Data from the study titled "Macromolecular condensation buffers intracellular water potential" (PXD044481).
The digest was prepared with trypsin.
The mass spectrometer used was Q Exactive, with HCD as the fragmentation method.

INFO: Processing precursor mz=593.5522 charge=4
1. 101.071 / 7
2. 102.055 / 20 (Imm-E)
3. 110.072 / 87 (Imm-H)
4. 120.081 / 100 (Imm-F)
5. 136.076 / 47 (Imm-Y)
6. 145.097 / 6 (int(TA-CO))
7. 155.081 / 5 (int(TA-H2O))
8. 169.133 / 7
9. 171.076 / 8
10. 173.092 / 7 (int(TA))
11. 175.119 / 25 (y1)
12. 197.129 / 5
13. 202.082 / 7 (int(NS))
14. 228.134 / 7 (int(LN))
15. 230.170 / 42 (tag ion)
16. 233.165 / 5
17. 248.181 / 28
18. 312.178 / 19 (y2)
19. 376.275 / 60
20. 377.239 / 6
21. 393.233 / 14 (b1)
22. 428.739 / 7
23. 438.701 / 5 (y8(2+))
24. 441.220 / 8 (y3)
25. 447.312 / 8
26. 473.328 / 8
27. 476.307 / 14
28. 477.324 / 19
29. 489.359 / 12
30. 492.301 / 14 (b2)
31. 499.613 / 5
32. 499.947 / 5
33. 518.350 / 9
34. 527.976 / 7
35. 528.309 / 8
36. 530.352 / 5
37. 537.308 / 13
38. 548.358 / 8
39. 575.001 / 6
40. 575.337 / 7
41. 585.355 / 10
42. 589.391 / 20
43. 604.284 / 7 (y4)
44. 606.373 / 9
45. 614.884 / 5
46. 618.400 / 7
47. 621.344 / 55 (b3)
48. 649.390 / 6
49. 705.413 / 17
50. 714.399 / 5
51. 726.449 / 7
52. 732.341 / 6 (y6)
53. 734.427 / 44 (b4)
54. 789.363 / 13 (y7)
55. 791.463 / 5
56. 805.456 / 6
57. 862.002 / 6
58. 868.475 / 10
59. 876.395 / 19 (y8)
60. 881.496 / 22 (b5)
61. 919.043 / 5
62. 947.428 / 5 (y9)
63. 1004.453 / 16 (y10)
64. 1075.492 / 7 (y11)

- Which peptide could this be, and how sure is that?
  (tmt)-YVELFLNSTAGASGGAYEHR
Probability: 0.99

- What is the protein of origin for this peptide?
  Heterogeneous nuclear ribonucleoprotein H (Hnrnph1, O35737), residues 356 to 375.

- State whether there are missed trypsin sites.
  Zero.